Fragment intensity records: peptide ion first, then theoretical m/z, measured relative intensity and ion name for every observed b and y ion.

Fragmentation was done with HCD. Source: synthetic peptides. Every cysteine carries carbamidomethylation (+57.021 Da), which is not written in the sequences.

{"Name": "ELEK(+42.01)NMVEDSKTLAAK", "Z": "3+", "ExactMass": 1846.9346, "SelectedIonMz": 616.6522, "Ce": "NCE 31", "mz": [147.11, 218.15, 243.13, 289.19, 359.73, 402.27, 417.24, 481.76, 503.32, 531.30, 596.82, 631.41, 653.84, 656.33, 718.45, 738.89, 803.41, 833.47, 962.52, 1061.58, 1192.62, 1306.67], "intensity": [53, 33, 21, 18, 33, 5, 21, 32, 24, 64, 67, 6, 100, 9, 28, 63, 46, 49, 94, 45, 16, 17], "annotation": ["y1+", "y2+", "b2+", "y3+", "y7++", "y4+", "y8++", "y9++", "y5+", "y10++", "y11++", "y6+", "y12++", "b5+", "y7+", "y13++", "y14++", "y8+", "y9+", "y10+", "y11+", "y12+"]}

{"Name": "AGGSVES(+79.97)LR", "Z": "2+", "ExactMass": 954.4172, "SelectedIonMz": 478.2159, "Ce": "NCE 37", "mz": [129.07, 175.12, 186.09, 273.12, 288.20, 342.16, 455.20, 584.24, 683.31, 770.34, 827.37, 884.39], "intensity": [100, 64, 44, 17, 59, 9, 20, 20, 13, 5, 3, 7], "annotation": ["b2+", "y1+", "b3+", "b4+", "y2+", "y5++", "y3+", "y4+", "y5+", "y6+", "y7+", "y8+"]}

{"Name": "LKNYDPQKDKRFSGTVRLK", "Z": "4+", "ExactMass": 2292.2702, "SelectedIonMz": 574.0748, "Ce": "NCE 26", "mz": [242.19, 551.78, 553.99, 596.37, 634.32, 684.70, 727.40], "intensity": [10, 5, 100, 25, 25, 65, 5], "annotation": ["b2+", "b9++", "y14+++", "y10++", "b5+", "y17+++", "y18+++"]}

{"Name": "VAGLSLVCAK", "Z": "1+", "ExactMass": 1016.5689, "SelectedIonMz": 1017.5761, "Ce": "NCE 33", "mz": [147.11, 171.11, 218.15, 228.13, 341.22, 378.18, 428.25, 477.25, 541.33, 590.33, 640.40, 677.37, 790.45, 800.43, 847.47, 871.47, 918.51], "intensity": [6, 5, 10, 18, 13, 100, 23, 66, 45, 30, 13, 34, 5, 4, 25, 4, 8], "annotation": ["y1+", "b2+", "y2+", "b3+", "b4+", "y3+", "b5+", "y4+", "b6+", "y5+", "b7+", "y6+", "y7+", "b8+", "y8+", "b9+", "y9+"]}

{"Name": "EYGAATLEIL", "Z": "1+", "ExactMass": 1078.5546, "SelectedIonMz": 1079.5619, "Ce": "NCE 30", "mz": [132.10, 245.19, 293.11, 350.13, 374.23, 421.17, 492.21, 593.26, 706.34, 835.38], "intensity": [25, 41, 38, 81, 16, 91, 94, 88, 91, 100], "annotation": ["y1+", "y2+", "b2+", "b3+", "y3+", "b4+", "b5+", "b6+", "b7+", "b8+"]}

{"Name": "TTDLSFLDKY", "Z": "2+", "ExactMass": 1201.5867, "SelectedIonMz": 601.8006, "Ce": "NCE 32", "mz": [182.08, 203.10, 310.18, 318.13, 425.20, 431.21, 443.24, 518.25, 538.29, 665.31, 685.36, 772.39, 778.40, 885.47, 893.43, 1000.50, 1101.55], "intensity": [15, 68, 64, 80, 53, 7, 2, 5, 35, 3, 41, 80, 2, 40, 1, 100, 16], "annotation": ["y1+", "b2+", "y2+", "b3+", "y3+", "b4+", "y7++", "b5+", "y4+", "b6+", "y5+", "y6+", "b7+", "y7+", "b8+", "y8+", "y9+"]}

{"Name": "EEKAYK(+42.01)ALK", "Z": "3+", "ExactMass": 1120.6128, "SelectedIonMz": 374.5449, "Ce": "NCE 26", "mz": [147.11, 166.12, 251.17, 260.20, 331.23, 332.71, 432.27, 458.22, 496.79, 501.34, 664.40, 735.44], "intensity": [73, 4, 12, 47, 100, 9, 15, 2, 3, 63, 9, 9], "annotation": ["y1+", "y3++", "y4++", "y2+", "y3+", "y5++", "y7++", "b4+", "y8++", "y4+", "y5+", "y6+"]}

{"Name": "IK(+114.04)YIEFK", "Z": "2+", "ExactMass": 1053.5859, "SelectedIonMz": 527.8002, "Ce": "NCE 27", "mz": [147.11, 294.18, 356.23, 423.22, 471.26, 519.29, 536.31, 632.38, 699.37, 761.42, 908.49, 941.51], "intensity": [35, 64, 37, 18, 13, 14, 14, 8, 100, 37, 8, 40], "annotation": ["y1+", "y2+", "b2+", "y3+", "y6++", "b3+", "y4+", "b4+", "y5+", "b5+", "b6+", "y6+"]}

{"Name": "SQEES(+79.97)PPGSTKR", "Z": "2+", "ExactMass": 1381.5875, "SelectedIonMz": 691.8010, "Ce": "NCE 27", "mz": [175.12, 216.10, 303.21, 345.14, 371.71, 404.26, 474.18, 548.32, 584.26, 645.37, 742.42, 909.42, 1038.46, 1167.50], "intensity": [10, 30, 4, 22, 4, 4, 9, 5, 9, 13, 100, 16, 8, 7], "annotation": ["y1+", "b2+", "y2+", "b3+", "y7++", "y3+", "b4+", "y5+", "y10++", "y6+", "y7+", "y8+", "y9+", "y10+"]}

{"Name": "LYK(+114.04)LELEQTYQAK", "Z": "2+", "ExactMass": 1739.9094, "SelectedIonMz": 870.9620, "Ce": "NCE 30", "mz": [147.11, 218.15, 277.15, 346.21, 502.28, 509.27, 519.29, 610.32, 632.38, 732.89, 738.38, 761.42, 814.42, 867.42, 874.50, 980.50, 1003.55, 1109.55, 1131.60, 1222.63, 1232.65, 1395.72, 1464.77], "intensity": [9, 19, 9, 19, 3, 24, 100, 24, 19, 37, 26, 14, 19, 43, 7, 53, 6, 84, 2, 92, 3, 1, 16], "annotation": ["y1+", "y2+", "b2+", "y3+", "b7++", "y4+", "b3+", "y5+", "b4+", "y11++", "y6+", "b5+", "y12++", "y7+", "b6+", "y8+", "b7+", "y9+", "b8+", "y10+", "b9+", "b10+", "y11+"]}

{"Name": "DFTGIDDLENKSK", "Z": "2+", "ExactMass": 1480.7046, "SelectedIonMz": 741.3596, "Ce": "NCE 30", "mz": [147.11, 234.14, 263.10, 362.24, 364.15, 417.22, 421.17, 474.74, 476.28, 531.28, 534.26, 559.79, 605.33, 610.31, 649.28, 683.85, 718.41, 764.31, 833.44, 877.39, 948.46, 1006.44, 1061.55, 1118.57, 1219.62, 1335.61], "intensity": [10, 25, 70, 12, 24, 2, 30, 5, 25, 11, 9, 37, 18, 100, 2, 21, 25, 3, 25, 2, 85, 2, 17, 52, 27, 1], "annotation": ["y1+", "y2+", "b2+", "y3+", "b3+", "y7++", "b4+", "y8++", "y4+", "y9++", "b5+", "y10++", "y5+", "y11++", "b6+", "y12++", "y6+", "b7+", "y7+", "b8+", "y8+", "b9+", "y9+", "y10+", "y11+", "b12+"]}

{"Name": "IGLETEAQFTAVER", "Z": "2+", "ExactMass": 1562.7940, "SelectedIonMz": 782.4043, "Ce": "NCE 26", "mz": [171.11, 175.12, 284.20, 304.16, 403.23, 413.24, 474.27, 514.29, 575.31, 640.81, 643.33, 697.35, 714.37, 722.38, 725.86, 842.43, 850.44, 921.48, 989.49, 1050.52, 1090.54, 1151.57, 1161.58, 1280.61, 1393.70, 1450.72], "intensity": [18, 15, 25, 20, 16, 33, 25, 9, 40, 5, 13, 13, 11, 64, 9, 9, 58, 100, 5, 60, 4, 98, 4, 42, 4, 11], "annotation": ["b2+", "y1+", "b3+", "y2+", "y3+", "b4+", "y4+", "b5+", "y5+", "y11++", "b6+", "y12++", "b7+", "y6+", "y13++", "b8+", "y7+", "y8+", "b9+", "y9+", "b10+", "y10+", "b11+", "y11+", "y12+", "y13+"]}